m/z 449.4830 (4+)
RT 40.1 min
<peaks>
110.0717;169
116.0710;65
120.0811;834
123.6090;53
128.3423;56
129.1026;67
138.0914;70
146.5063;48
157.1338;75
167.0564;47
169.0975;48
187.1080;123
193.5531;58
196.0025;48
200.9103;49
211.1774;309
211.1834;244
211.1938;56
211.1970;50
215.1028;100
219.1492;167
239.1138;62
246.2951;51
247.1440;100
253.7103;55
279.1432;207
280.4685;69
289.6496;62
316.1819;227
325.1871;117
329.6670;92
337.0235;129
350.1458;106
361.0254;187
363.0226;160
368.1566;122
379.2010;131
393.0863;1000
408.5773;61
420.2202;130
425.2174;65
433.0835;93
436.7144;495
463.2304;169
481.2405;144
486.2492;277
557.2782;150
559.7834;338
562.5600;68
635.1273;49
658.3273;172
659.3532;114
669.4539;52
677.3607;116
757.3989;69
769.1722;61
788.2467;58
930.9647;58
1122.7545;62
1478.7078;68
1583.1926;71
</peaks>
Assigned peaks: immonium F 120.0811 | y_8++ 436.7144 | y_10++ 559.7834 | y_9++ 486.2492 | y_5++ 279.1432 | y_6 658.3273 | immonium H 110.0717 | b_4-H2O 463.2304 | internal VF-CO 219.1492 | y_5 557.2782 | b_4 481.2405 | y_7++ 379.2010 | y_4 420.2202 | internal VD-CO 187.1080 | b_3 368.1566 | b_6 677.3607 | b_6-H2O 659.3532 | b_3-H2O 350.1458 | internal VD 215.1028 | internal VF 247.1440 | y_6++ 329.6670 | y_7 757.3989 | internal VTHS 425.2174 | b_5++ 289.6496 | internal TH 239.1138
Suggested sequence: ETHLPVFVDVTHSTGR (confidence 99%)
PTMs: none; Formula: C79H123N23O25; Monoisotopic mass: 1793.9060 Da; Precursor error: -1.8 ppm; Source protein: Protein AroA(G) (aroA, P39912); Neutral mass: 1793.903 Da; Specificity: one end was not made by the enzyme

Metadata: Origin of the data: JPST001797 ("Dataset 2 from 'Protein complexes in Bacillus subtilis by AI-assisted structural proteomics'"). Source species: Bacillus subtilis subsp. subtilis str. 168. Sample conditions: strain: 168; material: cell debris (insoluble fraction); treatment: in-cell crosslinking with DSSO; fraction: SCX 4, SEC 8. Enzyme used for proteolysis: trypsin. Instrument used: Q Exactive HF.